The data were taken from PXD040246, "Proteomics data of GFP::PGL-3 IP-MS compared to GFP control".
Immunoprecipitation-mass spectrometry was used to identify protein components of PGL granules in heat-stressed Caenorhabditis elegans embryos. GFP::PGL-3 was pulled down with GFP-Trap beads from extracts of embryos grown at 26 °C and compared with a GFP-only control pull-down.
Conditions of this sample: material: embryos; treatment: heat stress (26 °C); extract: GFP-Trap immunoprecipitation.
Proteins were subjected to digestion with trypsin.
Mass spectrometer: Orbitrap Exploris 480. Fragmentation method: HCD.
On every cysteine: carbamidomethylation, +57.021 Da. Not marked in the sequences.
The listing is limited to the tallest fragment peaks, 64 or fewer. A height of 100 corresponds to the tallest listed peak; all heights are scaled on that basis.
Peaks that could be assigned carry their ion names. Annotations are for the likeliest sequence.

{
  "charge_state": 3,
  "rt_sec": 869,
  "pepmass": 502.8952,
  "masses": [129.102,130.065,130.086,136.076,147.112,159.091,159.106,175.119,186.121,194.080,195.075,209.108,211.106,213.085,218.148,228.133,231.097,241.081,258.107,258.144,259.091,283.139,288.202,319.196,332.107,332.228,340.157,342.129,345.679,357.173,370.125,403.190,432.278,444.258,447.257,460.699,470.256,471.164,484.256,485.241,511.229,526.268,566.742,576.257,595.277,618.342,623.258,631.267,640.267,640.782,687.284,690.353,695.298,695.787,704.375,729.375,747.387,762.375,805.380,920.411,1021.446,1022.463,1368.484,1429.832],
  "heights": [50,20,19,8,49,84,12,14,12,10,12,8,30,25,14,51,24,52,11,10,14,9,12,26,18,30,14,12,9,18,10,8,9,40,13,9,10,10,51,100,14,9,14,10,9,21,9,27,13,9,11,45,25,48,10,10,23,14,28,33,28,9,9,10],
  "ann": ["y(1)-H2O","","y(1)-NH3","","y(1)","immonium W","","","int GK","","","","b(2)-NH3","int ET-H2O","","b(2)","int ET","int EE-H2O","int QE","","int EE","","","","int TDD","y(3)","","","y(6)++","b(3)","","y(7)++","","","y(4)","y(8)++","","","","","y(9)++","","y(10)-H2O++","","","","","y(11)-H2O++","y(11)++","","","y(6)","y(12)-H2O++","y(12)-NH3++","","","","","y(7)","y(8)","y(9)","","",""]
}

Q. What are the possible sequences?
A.
1. VQEETDDWGDGKK [confident, 99%]

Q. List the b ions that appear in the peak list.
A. b2 and b3.

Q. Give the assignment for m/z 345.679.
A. The ion observed at m/z 345.679 is y(6)++. It represents the last 6 residues (WGDGKK), charge 2+.

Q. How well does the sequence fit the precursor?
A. The theoretical value, m/z 502.8951, yields a relative error of +0.2 ppm.

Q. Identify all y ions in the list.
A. y1, y3, y4, y6, y7, y8, y9 and y11.